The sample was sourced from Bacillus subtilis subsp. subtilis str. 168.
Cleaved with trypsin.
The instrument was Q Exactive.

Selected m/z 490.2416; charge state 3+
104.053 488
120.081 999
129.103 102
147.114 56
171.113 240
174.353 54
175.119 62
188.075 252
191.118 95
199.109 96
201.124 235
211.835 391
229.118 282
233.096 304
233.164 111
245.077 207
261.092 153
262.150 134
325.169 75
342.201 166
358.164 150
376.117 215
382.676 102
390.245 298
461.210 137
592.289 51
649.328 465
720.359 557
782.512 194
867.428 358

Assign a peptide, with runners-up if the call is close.
MEDIIFAGSDSRK
Certainty: high, 99%

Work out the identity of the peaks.
120.081 [Imm-F] | 720.359 [y7] | 104.053 [Imm-M] | 649.328 [y6] | 867.428 [y8] | 233.096 [a2] | 390.245 [y3] | 229.118 [internal-DI] | 201.124 [internal-DI-CO] | 376.117 [b3] | 245.077 [internal-ED] | 342.201 [internal-DII] | 261.092 [b2] | 358.164 [internal-EDI] | 129.103 [y1-H2O] | 325.169 [y6²⁺] | 147.114 [y1]

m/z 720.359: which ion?
m/z 720.359 corresponds to y7, i.e. the last 7 residues (AGSDSRK), charge 1+.

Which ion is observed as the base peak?
Peak at m/z 120.081, assigned Imm-F: the immonium ion of phenylalanine.

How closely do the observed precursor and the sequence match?
Calculated m/z 490.2415 implies an error of +0.1 ppm.

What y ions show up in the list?
y1, y3, y6, y7 and y8.